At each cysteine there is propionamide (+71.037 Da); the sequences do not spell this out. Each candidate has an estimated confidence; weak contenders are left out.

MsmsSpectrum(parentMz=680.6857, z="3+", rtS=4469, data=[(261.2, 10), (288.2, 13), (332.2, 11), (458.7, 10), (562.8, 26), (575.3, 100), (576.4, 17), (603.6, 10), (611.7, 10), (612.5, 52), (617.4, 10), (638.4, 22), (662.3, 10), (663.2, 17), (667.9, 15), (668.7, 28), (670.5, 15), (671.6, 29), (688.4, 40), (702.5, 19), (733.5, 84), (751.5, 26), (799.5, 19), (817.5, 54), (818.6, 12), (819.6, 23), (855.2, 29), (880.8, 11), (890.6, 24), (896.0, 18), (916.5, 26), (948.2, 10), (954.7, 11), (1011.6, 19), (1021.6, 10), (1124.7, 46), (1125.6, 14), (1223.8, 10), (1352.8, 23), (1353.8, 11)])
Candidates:
  IFAPYNTFGIVEIN[+0.9840]GDLR (good, 95%)
Elemental formula: C95H142N22O28 | Intensity explained: 77% | Cleavages seen: 10 of 17 | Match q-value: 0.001
Labelled peaks: b2 (261.2) | y2 or y5²⁺ (288.2) | b3 (332.2) | b10²⁺ (562.8) | y5 (575.3) | y5 isotope (576.4) | b11-H2O²⁺ (603.6) | b11²⁺ (612.5) | y11²⁺ (617.4) | y12²⁺ or b12-H2O²⁺ (667.9) | y6-H2O (670.5) | y6 (688.4) | b13²⁺ (733.5) | y7-H2O (799.5) | y7 (817.5) | y7 isotope (818.6) | b15²⁺ (819.6) | y15²⁺ (855.2) | y16²⁺ (890.6) | y8 (916.5) | b8 (954.7) | b9 (1011.6) | b10 (1124.7) | b10 isotope (1125.6) | b11 (1223.8) | b12 (1352.8) | b12 isotope (1353.8)

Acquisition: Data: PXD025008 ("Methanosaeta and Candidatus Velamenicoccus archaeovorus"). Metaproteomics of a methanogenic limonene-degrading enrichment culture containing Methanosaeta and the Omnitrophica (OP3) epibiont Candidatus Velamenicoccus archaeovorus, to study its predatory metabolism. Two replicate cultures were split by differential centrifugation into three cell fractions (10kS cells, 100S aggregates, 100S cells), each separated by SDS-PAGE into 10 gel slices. Recorded for this sample: run type: fraction series; organism: Methanosaeta and Candidatus Velamenicoccus archaeovorus (enrichment culture); material: cells; medium: methanogenic medium with limonene as carbon source; extract: 10 000 S pellet (10kS cells); fraction: gel slice 10. The digest was prepared with trypsin. Mass spectrometer LTQ Orbitrap Velos, fragmentation CID. Fragments were measured at unit resolution, so match them within 0.5 m/z.